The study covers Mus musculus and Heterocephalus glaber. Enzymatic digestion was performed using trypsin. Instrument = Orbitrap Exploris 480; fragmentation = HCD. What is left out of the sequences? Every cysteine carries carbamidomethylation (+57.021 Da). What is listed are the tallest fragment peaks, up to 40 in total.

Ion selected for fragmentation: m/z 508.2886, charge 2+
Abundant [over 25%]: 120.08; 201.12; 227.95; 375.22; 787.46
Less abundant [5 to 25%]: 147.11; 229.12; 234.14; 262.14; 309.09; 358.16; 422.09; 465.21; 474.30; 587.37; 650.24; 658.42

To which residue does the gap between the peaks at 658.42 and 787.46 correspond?
With a residue mass of 129.04, glutamate (E) matches the gap of 129.04.

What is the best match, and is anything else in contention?
DLEALVIDK - confident, 99%

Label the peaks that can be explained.
147.11 is y(1) +K | 262.14 is y(2) +D | 375.22 is y(3) +I | 474.30 is y(4) +V | 587.37 is y(5) +L | 658.42 is y(6) +A | 787.46 is y(7) +E | 229.12 is b(2) +DL | 358.16 is b(3) +E | 201.12 is a(2)

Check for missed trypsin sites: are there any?
There are none.

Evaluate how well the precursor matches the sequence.
The mass error is +2.9 ppm, as the calculated m/z is 508.2871.

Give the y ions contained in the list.
y1, y2, y3, y4, y5, y6 and y7.

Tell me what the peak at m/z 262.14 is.
m/z 262.14 is assigned as y(2), that is, the last 2 residues (DK), charge 1+.